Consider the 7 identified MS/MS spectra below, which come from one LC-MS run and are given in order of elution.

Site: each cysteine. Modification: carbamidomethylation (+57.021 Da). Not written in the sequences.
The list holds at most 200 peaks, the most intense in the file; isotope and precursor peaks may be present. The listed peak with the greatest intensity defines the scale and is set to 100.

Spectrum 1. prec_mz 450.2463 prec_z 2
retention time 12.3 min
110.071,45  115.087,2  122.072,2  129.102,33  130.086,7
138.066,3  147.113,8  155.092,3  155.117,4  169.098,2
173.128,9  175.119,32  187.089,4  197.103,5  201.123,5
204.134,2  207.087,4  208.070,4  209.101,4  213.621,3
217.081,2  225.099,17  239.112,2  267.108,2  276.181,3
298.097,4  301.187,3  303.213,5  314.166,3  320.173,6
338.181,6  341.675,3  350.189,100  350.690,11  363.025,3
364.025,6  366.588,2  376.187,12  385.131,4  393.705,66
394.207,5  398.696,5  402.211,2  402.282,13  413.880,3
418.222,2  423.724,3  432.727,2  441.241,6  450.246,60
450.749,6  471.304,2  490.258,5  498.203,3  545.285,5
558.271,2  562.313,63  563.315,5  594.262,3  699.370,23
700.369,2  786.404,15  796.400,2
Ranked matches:
#1 LSHCVKR 99%
Modifications: only the fixed ones
Calculated monoisotopic mass: 898.4807 Da
Backbone bonds with an ion: 6 of 6
Order not fixed by the main ion series: none
Assignments: imm. H = 110.071, a2 = 173.128, y1 = 175.119, internal SH-CO = 197.103, b2 = 201.123, internal SH-H2O = 207.087, internal SH = 225.099, internal HC = 298.097, y2 = 303.213, b3-H2O = 320.173, b3 = 338.181, y5-NH3^2 = 341.675, y5^2 = 350.189, y5^2+i = 350.690, internal SHC = 385.131, y6^2 = 393.705, y6^2+i = 394.207, y3 = 402.282, parent-H2O^2 = 441.241, parent^2 = 450.246, parent^2+i = 450.749, y4-NH3 = 545.285, y4 = 562.313, y4+i = 563.315, y5 = 699.370, y5+i = 700.369, y6 = 786.404

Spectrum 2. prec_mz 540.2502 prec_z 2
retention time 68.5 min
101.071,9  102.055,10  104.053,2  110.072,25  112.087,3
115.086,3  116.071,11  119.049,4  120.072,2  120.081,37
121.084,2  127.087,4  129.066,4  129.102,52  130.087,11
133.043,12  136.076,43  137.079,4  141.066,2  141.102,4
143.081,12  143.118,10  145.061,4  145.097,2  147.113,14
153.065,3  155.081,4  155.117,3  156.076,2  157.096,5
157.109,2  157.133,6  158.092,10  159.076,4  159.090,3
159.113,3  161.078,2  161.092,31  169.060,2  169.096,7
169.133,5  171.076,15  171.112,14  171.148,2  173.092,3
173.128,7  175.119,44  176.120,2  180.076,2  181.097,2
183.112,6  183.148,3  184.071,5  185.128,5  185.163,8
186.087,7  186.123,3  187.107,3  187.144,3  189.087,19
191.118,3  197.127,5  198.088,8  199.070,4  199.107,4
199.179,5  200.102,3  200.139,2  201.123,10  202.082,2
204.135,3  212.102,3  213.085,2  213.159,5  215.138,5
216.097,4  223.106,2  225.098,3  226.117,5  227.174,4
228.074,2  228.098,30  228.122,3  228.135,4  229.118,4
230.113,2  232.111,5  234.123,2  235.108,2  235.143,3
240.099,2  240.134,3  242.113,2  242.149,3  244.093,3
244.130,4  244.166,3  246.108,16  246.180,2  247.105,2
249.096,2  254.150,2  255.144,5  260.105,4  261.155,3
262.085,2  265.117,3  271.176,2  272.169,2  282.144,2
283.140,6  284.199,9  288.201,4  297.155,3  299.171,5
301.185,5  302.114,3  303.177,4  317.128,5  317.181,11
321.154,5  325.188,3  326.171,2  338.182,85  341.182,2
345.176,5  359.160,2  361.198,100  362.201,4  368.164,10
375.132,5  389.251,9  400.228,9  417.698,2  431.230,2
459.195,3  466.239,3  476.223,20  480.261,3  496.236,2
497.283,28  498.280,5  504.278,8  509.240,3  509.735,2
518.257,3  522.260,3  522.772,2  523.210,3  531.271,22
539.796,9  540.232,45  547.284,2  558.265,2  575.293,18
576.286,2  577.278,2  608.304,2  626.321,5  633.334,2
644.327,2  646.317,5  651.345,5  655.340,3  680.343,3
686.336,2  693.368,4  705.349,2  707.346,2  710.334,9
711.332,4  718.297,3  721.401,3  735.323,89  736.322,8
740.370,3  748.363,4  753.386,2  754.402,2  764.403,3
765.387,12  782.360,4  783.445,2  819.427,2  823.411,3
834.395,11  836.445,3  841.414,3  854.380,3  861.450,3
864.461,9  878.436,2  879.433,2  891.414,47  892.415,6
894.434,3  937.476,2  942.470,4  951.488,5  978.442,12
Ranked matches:
#1 TSGVCVDWR 99%
Modifications: only the fixed ones
Calculated monoisotopic mass: 1078.4866 Da
Backbone bonds with an ion: 8 of 8
Order not fixed by the main ion series: none
Assignments: imm. R-NH3 = 112.087, imm. C(cam) = 133.043, y1-H2O = 157.109, y1-NH3 = 158.092, imm. W = 159.090, a2 = 161.092, b2-H2O = 171.076, y1 = 175.119, y1+i = 176.120, b2 = 189.087, internal SGV-H2O = 226.117, b3-H2O = 228.098, internal SGV = 244.130, b3 = 246.108, internal GVC = 317.128, a4 = 317.181, b4 = 345.176, y5-H2O^2 = 359.160, y2 = 361.198, y2+i = 362.201, y5^2 = 368.164, internal CVD = 375.132, y6^2 = 417.698, y3-NH3 = 459.195, y3 = 476.223, y4-NH3 = 558.265, y4 = 575.293, y5-NH3 = 718.297, y5 = 735.323, y5+i = 736.322, y6 = 834.395, y7 = 891.414, y7+i = 892.415, y8 = 978.442

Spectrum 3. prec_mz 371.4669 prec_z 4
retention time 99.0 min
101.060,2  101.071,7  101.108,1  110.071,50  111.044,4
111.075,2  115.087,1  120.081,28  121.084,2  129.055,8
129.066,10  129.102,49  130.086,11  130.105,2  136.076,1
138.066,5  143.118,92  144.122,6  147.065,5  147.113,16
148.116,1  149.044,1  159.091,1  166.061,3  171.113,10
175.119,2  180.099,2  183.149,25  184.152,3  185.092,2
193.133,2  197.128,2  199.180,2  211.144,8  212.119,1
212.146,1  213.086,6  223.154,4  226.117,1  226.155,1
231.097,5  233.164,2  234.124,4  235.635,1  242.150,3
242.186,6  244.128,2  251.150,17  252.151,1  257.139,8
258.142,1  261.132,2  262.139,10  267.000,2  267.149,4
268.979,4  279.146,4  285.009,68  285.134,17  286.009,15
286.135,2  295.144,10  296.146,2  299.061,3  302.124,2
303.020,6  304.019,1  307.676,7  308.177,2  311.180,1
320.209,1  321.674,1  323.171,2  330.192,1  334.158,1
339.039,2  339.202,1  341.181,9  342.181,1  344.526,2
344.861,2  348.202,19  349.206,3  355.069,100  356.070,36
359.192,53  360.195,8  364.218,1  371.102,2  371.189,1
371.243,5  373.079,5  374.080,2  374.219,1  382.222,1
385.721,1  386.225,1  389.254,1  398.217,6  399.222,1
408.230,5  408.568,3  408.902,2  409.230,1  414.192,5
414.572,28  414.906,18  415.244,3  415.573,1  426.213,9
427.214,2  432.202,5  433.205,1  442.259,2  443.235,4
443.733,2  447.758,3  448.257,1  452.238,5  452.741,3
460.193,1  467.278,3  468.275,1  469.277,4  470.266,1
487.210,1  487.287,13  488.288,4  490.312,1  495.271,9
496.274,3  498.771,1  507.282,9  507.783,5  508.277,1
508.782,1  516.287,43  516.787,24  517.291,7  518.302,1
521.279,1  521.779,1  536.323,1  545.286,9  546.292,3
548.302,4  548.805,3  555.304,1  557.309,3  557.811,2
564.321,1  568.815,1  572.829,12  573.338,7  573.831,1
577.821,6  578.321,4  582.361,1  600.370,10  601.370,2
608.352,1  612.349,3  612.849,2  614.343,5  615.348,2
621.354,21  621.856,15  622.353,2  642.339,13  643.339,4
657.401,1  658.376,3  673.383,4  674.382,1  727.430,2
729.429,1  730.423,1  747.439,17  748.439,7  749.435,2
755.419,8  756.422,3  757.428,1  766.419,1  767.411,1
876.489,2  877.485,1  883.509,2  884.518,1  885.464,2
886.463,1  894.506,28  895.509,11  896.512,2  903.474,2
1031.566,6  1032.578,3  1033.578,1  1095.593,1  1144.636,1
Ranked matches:
#1 AGLPLHFFIKPDK 99%
Modifications: none
Calculated monoisotopic mass: 1481.8395 Da
Backbone bonds with an ion: 11 of 12
Order not fixed by the main ion series: A1-G2
Assignments: a2 = 101.071, imm. K = 101.108, imm. H = 110.071, imm. H+i = 111.075, imm. F = 120.081, imm. F+i = 121.084, b2 = 129.066, y1-H2O = 129.102, y1-NH3 = 130.086, y1-H2O+i = 130.105, y1 = 147.113, y1+i = 148.116, y3^2 = 180.099, y4-NH3^2 = 235.635, b3 = 242.150, y2-H2O = 244.128, y2 = 262.139, y10^4 = 311.180, b4 = 339.202, y3-H2O = 341.181, y8^3 = 344.526, y8^3+i = 344.861, internal PLH = 348.202, internal PLH+i = 349.206, y3 = 359.192, y3+i = 360.195, y6^2 = 374.219, y9^3 = 382.222, internal FIK = 389.254, internal LHF = 398.217, internal LHF+i = 399.222, internal FFI = 408.230, internal FFI+i = 409.230, y10^3 = 414.572, y10^3+i = 414.906, y10^3+2i = 415.244, internal HFF = 432.202, internal HFF+i = 433.205, y7^2 = 447.758, y7^2+i = 448.257, y4-H2O = 469.277, y4 = 487.287, y4+i = 488.288, internal PLHF = 495.271, internal PLHF+i = 496.274, y8-H2O^2 = 507.282, y8-H2O^2+i = 507.783, y8^2 = 516.287, y8^2+i = 516.787, y8^2+2i = 517.291, internal FFIK = 536.323, internal LHFF = 545.286, internal LHFF+i = 546.292, y9^2 = 572.829, y5-H2O = 582.361, y5 = 600.370, y5+i = 601.370, y10-H2O^2 = 612.349, y10-H2O^2+i = 612.849, y10^2 = 621.354, y10^2+i = 621.856, y10^2+2i = 622.353, internal PLHFF = 642.339, internal PLHFF+i = 643.339, y6-H2O = 729.429, y6 = 747.439, y6+i = 748.439, internal PLHFFI = 755.419, internal PLHFFI+i = 756.422, internal PLHFFI+2i = 757.428, y7-H2O = 876.489, y7-H2O+i = 877.485, y7 = 894.506, y7+i = 895.509, y7+2i = 896.512, y8 = 1031.566, y8+i = 1032.578, y8+2i = 1033.578

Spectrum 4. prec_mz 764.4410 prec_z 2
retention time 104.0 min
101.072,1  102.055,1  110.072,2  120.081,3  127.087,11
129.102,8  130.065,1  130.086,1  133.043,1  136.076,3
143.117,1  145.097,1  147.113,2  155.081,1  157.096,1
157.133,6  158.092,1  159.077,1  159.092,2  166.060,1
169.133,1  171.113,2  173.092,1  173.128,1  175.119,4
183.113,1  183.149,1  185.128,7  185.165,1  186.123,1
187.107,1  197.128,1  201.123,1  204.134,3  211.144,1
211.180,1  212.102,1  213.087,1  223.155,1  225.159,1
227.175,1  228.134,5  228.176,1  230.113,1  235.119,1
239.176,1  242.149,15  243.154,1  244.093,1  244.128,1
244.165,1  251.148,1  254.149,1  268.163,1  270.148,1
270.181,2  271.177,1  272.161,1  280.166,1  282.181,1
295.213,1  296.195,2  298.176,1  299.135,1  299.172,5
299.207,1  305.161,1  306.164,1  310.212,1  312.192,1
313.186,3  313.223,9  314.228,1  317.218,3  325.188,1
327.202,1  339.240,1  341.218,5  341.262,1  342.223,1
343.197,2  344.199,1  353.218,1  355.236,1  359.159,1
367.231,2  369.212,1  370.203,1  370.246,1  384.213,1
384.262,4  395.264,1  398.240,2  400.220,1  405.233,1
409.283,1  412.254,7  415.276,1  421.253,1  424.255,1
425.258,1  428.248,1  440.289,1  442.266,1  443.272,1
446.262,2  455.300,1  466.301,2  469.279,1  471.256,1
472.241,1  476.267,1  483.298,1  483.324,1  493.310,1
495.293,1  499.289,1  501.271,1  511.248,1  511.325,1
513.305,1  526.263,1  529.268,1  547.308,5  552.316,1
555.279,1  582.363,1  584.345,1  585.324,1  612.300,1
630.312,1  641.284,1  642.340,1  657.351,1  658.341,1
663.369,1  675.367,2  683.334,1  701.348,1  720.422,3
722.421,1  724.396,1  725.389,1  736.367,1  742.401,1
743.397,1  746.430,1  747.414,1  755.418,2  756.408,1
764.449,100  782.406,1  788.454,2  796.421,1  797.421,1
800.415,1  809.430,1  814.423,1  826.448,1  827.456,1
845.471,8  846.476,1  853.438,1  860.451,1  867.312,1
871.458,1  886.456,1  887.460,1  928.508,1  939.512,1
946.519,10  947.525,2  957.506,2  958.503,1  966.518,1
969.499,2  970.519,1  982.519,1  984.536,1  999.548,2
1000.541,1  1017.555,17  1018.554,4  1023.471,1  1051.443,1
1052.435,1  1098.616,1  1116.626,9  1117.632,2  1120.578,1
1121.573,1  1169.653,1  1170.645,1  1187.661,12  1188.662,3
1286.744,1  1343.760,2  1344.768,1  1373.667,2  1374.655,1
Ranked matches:
#1 ALGVAVATGLQTELGK 99%
Modifications: none
Calculated monoisotopic mass: 1526.8668 Da
Backbone bonds with an ion: 14 of 15
Order not fixed by the main ion series: A1-L2
Assignments: imm. Q = 101.072, imm. E = 102.055, y1-H2O = 129.102, y1-NH3 = 130.086, internal LG-CO = 143.117, internal AT-CO = 145.097, y1 = 147.113, internal AT-H2O = 155.081, internal GV = 157.096, a2 = 157.133, internal TG = 159.077, internal LG = 171.113, internal AT = 173.092, b2 = 185.128, y2-H2O = 186.123, y2-NH3 = 187.107, y2 = 204.134, internal QT-H2O = 212.102, internal GVA = 228.134, internal QT = 230.113, b3 = 242.149, b3+i = 243.154, internal VAT-H2O = 254.149, internal LGV = 270.181, internal VAT = 272.161, internal GLQ = 299.172, y3-H2O = 299.207, a4 = 313.223, a4+i = 314.228, y3 = 317.218, internal LQT-H2O = 325.188, internal GVAV = 327.202, b4 = 341.218, b4+i = 342.223, internal LQT = 343.197, internal LQT+i = 344.199, internal QTE = 359.159, a5 = 384.262, internal TGLQ = 400.220, b5 = 412.254, y4-H2O = 428.248, y4 = 446.262, internal LQTE = 472.241, b6-H2O = 493.310, b6 = 511.325, y5 = 547.308, b7 = 582.363, y12-H2O^2 = 585.324, y6-H2O = 657.351, y6-NH3 = 658.341, y14-H2O^2 = 663.369, y6 = 675.367, b9-H2O = 722.421, y7 = 788.454, y8-H2O = 827.456, y8 = 845.471, y8+i = 846.476, y9-H2O = 928.508, y9 = 946.519, y9+i = 947.525, y10-H2O = 999.548, y10 = 1017.555, y10+i = 1018.554, y11-H2O = 1098.616, y11 = 1116.626, y11+i = 1117.632, y12-H2O = 1169.653, y12 = 1187.661, y12+i = 1188.662, y14 = 1343.760, y14+i = 1344.768

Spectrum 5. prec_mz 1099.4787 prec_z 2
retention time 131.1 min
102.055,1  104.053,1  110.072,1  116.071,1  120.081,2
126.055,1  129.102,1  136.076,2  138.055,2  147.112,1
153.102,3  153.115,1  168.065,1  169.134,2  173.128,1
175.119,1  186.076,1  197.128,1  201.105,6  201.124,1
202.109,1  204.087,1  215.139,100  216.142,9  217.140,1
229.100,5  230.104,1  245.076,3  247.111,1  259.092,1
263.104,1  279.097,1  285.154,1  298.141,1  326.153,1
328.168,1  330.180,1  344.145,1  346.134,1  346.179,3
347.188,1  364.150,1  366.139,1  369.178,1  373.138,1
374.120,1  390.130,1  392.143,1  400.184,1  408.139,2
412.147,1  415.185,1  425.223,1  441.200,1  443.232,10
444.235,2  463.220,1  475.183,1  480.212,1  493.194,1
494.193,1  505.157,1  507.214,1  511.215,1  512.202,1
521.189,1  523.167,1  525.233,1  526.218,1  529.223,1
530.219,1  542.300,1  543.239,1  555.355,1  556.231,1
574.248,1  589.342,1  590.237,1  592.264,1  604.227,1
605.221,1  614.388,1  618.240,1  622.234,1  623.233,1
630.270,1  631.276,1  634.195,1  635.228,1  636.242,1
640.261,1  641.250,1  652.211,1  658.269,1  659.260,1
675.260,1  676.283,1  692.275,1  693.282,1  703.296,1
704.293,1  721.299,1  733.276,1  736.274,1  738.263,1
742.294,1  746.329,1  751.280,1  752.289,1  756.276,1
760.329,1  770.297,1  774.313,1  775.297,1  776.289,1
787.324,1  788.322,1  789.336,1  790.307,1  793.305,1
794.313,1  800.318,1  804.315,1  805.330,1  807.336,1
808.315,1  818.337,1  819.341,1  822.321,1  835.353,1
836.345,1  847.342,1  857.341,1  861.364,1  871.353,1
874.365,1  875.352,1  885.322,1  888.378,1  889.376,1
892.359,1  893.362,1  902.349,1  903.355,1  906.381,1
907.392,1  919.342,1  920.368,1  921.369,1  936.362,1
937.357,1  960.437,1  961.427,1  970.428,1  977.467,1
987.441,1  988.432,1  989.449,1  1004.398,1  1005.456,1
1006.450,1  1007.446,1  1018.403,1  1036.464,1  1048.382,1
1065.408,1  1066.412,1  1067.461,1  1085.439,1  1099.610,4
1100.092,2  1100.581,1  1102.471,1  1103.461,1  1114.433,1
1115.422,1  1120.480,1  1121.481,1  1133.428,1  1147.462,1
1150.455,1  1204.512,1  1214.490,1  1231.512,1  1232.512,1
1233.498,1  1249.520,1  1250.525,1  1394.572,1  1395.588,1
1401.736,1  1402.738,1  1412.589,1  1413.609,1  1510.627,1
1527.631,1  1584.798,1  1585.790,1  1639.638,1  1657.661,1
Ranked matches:
#1 VTFDEENGLDEYDEVPMPV 90%
Modifications: none
Calculated monoisotopic mass: 2196.9409 Da
Backbone bonds with an ion: 13 of 18
Order not fixed by the main ion series: V1-T2, F3-D4, G8-L9, D13-E14, P18-V19
Assignments: imm. E = 102.055, imm. M = 104.053, imm. F = 120.081, imm. Y = 136.076, a2 = 173.128, y2-H2O = 197.128, internal PM-CO = 201.105, b2 = 201.124, internal PM-CO+i = 202.109, y2 = 215.139, y2+i = 216.142, internal PM = 229.100, internal PM+i = 230.104, internal DE = 245.076, internal EE = 259.092, internal FD = 263.104, internal YD = 279.097, internal NGL = 285.154, internal PMP = 326.153, y3-H2O = 328.168, b3-H2O = 330.180, internal DEV = 344.145, y3 = 346.179, internal TFD = 364.150, internal DEE = 374.120, internal DEY-H2O = 390.130, internal FDE = 392.143, internal NGLD = 400.184, internal DEY = 408.139, internal GLDE = 415.185, y4-H2O = 425.223, internal DEVP = 441.200, y4 = 443.232, y4+i = 444.235, b4 = 463.220, internal TFDE = 493.194, internal TFDE+i = 494.193, internal FDEE = 521.189, internal DEYD = 523.167, y5 = 542.300, b5-H2O = 574.248, b5 = 592.264, b6-H2O = 703.296, b6 = 721.299, b7 = 835.353, b9-H2O = 987.441, b9-NH3 = 988.432, b9 = 1005.456, b9+i = 1006.450, b9+2i = 1007.446, b10-H2O = 1102.471, b10-NH3 = 1103.461, b10 = 1120.480, b10+i = 1121.481, b11-H2O = 1231.512, b11 = 1249.520, b11+i = 1250.525, b12-H2O = 1394.572, b12 = 1412.589, b14-NH3 = 1639.638

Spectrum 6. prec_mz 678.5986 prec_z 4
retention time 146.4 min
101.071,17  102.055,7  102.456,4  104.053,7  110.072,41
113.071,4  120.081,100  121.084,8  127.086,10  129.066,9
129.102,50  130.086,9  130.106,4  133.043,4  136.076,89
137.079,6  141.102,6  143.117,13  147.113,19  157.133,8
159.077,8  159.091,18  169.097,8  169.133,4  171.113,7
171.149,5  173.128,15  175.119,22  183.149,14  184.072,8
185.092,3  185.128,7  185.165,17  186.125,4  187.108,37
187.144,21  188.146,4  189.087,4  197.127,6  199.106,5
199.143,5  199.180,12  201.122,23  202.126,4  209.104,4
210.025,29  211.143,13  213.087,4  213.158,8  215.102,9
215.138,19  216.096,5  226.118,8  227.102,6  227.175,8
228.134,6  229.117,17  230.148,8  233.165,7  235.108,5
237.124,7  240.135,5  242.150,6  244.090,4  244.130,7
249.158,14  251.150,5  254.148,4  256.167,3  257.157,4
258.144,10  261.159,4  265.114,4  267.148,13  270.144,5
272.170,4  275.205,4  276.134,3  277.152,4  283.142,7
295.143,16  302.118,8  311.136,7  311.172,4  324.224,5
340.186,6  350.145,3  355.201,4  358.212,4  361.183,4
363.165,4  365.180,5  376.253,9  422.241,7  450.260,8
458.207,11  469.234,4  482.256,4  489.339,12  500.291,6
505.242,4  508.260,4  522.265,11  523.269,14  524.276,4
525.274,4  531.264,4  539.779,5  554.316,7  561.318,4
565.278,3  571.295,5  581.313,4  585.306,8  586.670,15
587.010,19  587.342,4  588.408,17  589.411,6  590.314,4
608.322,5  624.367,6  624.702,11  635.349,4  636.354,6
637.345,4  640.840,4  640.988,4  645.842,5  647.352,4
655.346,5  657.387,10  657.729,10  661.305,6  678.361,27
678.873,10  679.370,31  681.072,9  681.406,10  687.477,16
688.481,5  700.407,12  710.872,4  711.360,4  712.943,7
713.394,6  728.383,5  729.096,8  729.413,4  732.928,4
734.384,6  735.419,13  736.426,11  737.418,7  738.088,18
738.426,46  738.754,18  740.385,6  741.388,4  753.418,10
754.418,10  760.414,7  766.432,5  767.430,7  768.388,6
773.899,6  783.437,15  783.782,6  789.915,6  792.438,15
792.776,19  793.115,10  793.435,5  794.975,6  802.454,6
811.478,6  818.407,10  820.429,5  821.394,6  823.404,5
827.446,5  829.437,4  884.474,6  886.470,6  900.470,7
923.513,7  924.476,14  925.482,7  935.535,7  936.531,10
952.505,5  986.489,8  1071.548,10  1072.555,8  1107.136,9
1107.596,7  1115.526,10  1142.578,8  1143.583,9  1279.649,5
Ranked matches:
#1 FFYISQLAYWLHAFPELYFQK 90%
Modifications: none
Calculated monoisotopic mass: 2710.3624 Da
Backbone bonds with an ion: 11 of 20
Order not fixed by the main ion series: S5-Y9, W10-L11, P15-L17, F19-Q20
Assignments: imm. Q = 101.071, imm. E = 102.055, imm. H = 110.072, imm. F = 120.081, imm. F+i = 121.084, y1-H2O = 129.102, y1-NH3 = 130.086, y1-H2O+i = 130.106, imm. Y = 136.076, imm. Y+i = 137.079, y1 = 147.113, imm. W = 159.091, y2-NH3 = 258.144, a2 = 267.148, b2 = 295.143, internal PEL = 340.186, y3 = 422.241, b3 = 458.207, b4 = 571.295, y4 = 585.306, y12^2 = 789.915, y7 = 924.476, y7+i = 925.482, b8-H2O = 952.505, y8 = 1071.548, y8+i = 1072.555, y9 = 1142.578, y9+i = 1143.583, y10 = 1279.649

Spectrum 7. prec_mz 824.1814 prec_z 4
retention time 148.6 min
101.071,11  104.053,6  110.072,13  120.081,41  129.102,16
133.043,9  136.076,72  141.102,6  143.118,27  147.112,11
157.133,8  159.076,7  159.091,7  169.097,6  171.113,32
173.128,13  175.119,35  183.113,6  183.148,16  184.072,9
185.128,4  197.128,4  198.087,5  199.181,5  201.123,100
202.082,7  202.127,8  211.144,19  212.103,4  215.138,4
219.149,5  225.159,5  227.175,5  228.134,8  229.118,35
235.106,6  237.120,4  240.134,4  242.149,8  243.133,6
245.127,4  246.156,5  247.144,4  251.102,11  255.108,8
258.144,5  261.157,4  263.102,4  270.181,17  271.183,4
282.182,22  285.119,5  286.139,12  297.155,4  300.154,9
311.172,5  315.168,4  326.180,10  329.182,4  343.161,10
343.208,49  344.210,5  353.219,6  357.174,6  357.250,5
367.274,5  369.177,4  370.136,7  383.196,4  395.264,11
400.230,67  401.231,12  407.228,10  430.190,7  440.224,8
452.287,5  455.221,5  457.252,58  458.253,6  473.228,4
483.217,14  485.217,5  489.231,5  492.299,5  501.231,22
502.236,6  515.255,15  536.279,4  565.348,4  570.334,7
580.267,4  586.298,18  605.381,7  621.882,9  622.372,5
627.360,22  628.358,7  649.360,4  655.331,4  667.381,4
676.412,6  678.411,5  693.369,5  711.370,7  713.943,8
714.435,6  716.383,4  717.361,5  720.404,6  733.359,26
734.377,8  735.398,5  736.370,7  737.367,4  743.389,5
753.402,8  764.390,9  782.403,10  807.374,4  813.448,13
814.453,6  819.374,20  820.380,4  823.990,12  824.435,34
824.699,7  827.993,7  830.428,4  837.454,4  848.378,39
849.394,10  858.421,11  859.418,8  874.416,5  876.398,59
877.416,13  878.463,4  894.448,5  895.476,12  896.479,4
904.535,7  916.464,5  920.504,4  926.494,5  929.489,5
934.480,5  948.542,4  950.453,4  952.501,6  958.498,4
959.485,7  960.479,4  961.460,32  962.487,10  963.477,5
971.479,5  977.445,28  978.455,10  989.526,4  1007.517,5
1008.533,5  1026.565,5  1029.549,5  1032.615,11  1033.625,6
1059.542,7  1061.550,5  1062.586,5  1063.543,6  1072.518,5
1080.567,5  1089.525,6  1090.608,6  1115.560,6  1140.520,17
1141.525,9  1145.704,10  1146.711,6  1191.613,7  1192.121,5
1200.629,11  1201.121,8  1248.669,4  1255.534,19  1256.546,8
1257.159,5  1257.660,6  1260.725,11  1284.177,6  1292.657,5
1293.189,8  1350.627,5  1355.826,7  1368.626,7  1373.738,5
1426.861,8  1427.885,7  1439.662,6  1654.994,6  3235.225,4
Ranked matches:
#1 AVVYSNTIQSIMAIVKAMGNLQIDFADPQR 90%
Modifications: none
Calculated monoisotopic mass: 3292.6948 Da
Backbone bonds with an ion: 14 of 29
Order not fixed by the main ion series: A1-V2, Y4-S10, M12-A13, I14-G19, N20-L21, P28-Q29
Assignments: imm. Q = 101.071, imm. M = 104.053, imm. F = 120.081, imm. Y = 136.076, a2 = 143.118, b2 = 171.113, y1 = 175.119, b3 = 270.181, b3+i = 271.183, internal NTI-H2O = 311.172, internal NTI = 329.182, internal QID = 357.174, y3-NH3 = 383.196, y3 = 400.230, y3+i = 401.231, y4 = 515.255, y5 = 586.298, b7-H2O = 717.361, y6 = 733.359, b8-H2O = 830.428, y7 = 848.378, b18-NH3^2 = 952.501, y17^2 = 958.498, b9-NH3 = 959.485, y8 = 961.460, b19^2 = 989.526, y19^2 = 1059.542, b10 = 1063.543, y9-NH3 = 1072.518, y9 = 1089.525

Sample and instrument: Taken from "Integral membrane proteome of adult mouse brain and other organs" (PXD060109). The sample was sourced from Mus musculus. Conditions of this sample: genotype: wild type; material: lung; extract: integral membrane fraction (carbonate-extracted); time: adult. Protein cleavage by trypsin.